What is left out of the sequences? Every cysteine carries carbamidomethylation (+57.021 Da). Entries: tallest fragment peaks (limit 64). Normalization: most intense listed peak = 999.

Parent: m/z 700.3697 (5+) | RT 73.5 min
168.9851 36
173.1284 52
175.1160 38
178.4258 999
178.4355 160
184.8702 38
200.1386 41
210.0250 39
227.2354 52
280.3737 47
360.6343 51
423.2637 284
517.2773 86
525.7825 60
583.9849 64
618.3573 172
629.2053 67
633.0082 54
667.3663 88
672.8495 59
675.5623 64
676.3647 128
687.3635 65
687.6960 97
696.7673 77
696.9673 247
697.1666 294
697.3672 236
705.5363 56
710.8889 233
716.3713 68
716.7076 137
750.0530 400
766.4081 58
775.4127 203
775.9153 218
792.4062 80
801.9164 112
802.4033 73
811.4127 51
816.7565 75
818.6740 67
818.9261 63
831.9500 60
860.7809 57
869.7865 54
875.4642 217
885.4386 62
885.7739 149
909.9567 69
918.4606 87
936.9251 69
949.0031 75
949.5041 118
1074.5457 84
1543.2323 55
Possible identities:
#1 GAVDHKLSLESLTSYFSIESSTKGDVKGSVLSR, 0.90
Molecular formula: C152H249N41O53 | Monoisotopic mass: 3496.8049 Da | Intensity explained: 60% | Source protein: Apolipoprotein B-100 (APOB, P04114) | Residues: 3475-3507 | Species: Homo sapiens | Stretches of unproven order: G1-E10, S11-L12, S20-D25, V26-K27, G28-S32
Peak identities:
168.9851 36 none
173.1284 52 none
175.1160 38 y1+
178.4258 999 none
178.4355 160 none
184.8702 38 none
200.1386 41 a3+
210.0250 39 none
227.2354 52 none
280.3737 47 none
360.6343 51 none
423.2637 284 y8++
517.2773 86 y15+++
525.7825 60 b10++
583.9849 64 y17+++
618.3573 172 y6+
629.2053 67 none
633.0082 54 y18+++
667.3663 88 none
672.8495 59 none
675.5623 64 none
676.3647 128 b13++
687.3635 65 y19+++
687.6960 97 y19+++ isotope
696.7673 77 precursor-H2O^5
696.9673 247 precursor-NH3^5
697.1666 294 precursor-NH3^5 isotope
697.3672 236 precursor-NH3^5 2nd isotope
705.5363 56 none
710.8889 233 y14++
716.3713 68 y20+++
716.7076 137 y20+++ isotope
750.0530 400 y21+++
766.4081 58 y15-H2O++
775.4127 203 y15++
775.9153 218 y15++ isotope
792.4062 80 b15-H2O++
801.9164 112 none
802.4033 73 none
811.4127 51 none
816.7565 75 y23+++
818.6740 67 none
818.9261 63 none
831.9500 60 y16++
860.7809 57 none
869.7865 54 none
875.4642 217 y17++
885.4386 62 none
885.7739 149 none
909.9567 69 b17-NH3++
918.4606 87 b17++
936.9251 69 none
949.0031 75 y18++
949.5041 118 y18++ isotope
1074.5457 84 none
1543.2323 55 none

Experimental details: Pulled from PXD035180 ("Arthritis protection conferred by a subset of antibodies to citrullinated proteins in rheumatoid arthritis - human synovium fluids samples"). The sample was sourced from Homo sapiens. Immunoprecipitated proteins in 2 M urea, reduced with DTT, alkylated with iodoacetamide, digested with LysC then trypsin, C18 desalted. Label-free nanoLC 80 min gradient on Orbitrap Fusion Lumos. The sample: material: synovial fluid, immunoprecipitated; clinical group: rheumatoid arthritis. Protease: trypsin. Acquisition: HCD on Orbitrap Fusion Lumos.